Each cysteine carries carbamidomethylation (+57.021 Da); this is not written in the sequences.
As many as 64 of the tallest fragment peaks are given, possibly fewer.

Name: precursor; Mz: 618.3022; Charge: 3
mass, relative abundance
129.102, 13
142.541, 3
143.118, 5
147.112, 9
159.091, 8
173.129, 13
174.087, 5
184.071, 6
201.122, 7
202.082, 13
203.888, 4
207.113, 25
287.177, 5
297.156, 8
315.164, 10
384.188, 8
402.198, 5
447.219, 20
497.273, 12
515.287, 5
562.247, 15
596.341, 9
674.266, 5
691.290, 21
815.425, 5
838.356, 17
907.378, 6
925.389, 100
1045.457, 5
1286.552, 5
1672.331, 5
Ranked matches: {"NSLSLVNSISFEDGNEK": "moderate", "NSLSLVNSISFEDANDK": "very low"}
Another sequence also explains some of the peaks.
Labelled peaks for the first candidate: y8 at 925.389, y6 at 691.290, y4 at 447.219, y7 at 838.356, y5 at 562.247, int(SL-CO) at 173.129, y1-H2O at 129.102, b2 at 202.082, b5-H2O at 497.273, b3 at 315.164, y1 at 147.112, b6-H2O at 596.341, b3-H2O at 297.156, b4-H2O at 384.188, int(SL) at 201.122, b2-H2O at 184.071, y8-H2O at 907.378, b4 at 402.198, b8 at 815.425, b5 at 515.287, a2 at 174.087, y6-NH3 at 674.266

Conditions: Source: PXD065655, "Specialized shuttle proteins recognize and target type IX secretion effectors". Biological source: Flavobacterium johnsoniae. Experimental condition: strain: CJ1827 (streptomycin-resistant derivative of ATCC 17061); material: cell lysate; medium: Casitone Yeast Extract (CYE); extract: anti-GFP co-immunoprecipitation after DSSO cross-linking. Digestion was done with trypsin. MS/MS acquired on Q Exactive Plus. These are deconvoluted peaks, so an ion of higher charge, the precursor included, can appear at its 1+ m/z.